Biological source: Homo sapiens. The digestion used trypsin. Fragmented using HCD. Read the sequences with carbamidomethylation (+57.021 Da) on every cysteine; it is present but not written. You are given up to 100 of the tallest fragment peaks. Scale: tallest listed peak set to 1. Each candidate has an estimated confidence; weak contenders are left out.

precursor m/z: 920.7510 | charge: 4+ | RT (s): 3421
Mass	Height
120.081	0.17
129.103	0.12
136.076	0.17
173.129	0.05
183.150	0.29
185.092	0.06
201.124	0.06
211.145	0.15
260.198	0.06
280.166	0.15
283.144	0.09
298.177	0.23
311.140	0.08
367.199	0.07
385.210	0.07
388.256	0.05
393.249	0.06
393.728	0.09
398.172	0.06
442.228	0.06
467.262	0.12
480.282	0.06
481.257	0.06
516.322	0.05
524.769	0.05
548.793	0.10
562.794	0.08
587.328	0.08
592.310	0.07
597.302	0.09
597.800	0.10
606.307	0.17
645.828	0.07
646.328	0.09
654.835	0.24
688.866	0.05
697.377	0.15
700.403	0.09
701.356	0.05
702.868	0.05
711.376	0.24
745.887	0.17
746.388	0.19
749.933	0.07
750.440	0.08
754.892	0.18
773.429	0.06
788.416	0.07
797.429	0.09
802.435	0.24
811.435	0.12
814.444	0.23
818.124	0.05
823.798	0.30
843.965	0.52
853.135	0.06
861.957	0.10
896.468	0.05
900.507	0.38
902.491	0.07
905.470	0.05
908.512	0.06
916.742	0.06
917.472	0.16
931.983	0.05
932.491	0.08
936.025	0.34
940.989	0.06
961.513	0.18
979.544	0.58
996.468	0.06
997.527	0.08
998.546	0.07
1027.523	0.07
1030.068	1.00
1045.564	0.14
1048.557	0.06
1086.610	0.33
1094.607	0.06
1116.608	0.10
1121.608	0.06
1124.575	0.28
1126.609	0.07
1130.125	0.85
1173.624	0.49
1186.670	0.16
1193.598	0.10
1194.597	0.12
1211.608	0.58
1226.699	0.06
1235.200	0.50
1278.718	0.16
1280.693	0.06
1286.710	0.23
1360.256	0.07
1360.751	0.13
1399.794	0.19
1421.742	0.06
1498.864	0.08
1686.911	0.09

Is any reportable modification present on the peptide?
No.

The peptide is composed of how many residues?
34 residues in total.

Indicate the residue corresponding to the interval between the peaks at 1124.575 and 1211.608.
Peak-to-peak difference 87.033; matches serine (S), residue mass 87.032.

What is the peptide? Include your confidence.
1. KSKENNIFYSPISITSALGMVLLGAKDNTAQQIK 0.99

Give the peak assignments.
120.081 imm. F
129.103 y1-H2O
136.076 imm. Y
173.129 internal IS-CO
183.150 internal PI-CO
185.092 internal SP
201.124 internal IS
211.145 internal PI
260.198 y2
280.166 internal SPI-H2O
283.144 internal FY-CO
298.177 internal SPI
311.140 internal FY
385.210 internal SPIS
388.256 y3
398.172 internal FYS
481.257 b8++
562.794 b9++
597.302 b10-H2O++
597.800 b10-NH3++
606.307 b10++
645.828 b11-H2O++
646.328 b11-NH3++
654.835 b11++
700.403 y13++
701.356 b6
702.868 b12-NH3++
711.376 b12++
745.887 b13-H2O++
746.388 b13-H2O++ isotope
749.933 y14++
750.440 y14++ isotope
754.892 b13++
802.435 y7
811.435 b14++
814.444 b7
823.798 y24+++
843.965 y16++
861.957 b15++
896.468 b16-H2O++
900.507 y17++
905.470 b16++
917.472 y8
931.983 b17-H2O++
932.491 b17-H2O++ isotope
936.025 y18++
940.989 b17++
961.513 b8
979.544 y19++
997.527 b18++
1030.068 y20++
1045.564 y9
1086.610 y21++
1116.608 y10
1121.608 y22-NH3++
1124.575 b9
1130.125 y22++
1173.624 y11
1186.670 y23++
1193.598 b10-H2O
1194.597 b10-H2O isotope
1211.608 b10
1235.200 y24++
1278.718 y25++
1286.710 y12
1399.794 y13
1421.742 b12
1498.864 y14
1686.911 y16

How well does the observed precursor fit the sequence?
Error in ppm: +2.6 (calculated m/z 920.7486).

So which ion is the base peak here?
m/z 1030.068 is assigned as y20++, that is, the last 20 residues (TSALGMVLLGAKDNTAQQIK), charge 2+.

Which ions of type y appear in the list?
y2, y3, y7, y8, y9, y10, y11, y12, y13, y14, y16, y17, y18, y19, y20, y21, y22, y23, y24 and y25.

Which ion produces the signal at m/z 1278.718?
At m/z 1278.718 the ion is y25++, which denotes the last 25 residues (SPISITSALGMVLLGAKDNTAQQIK), charge 2+.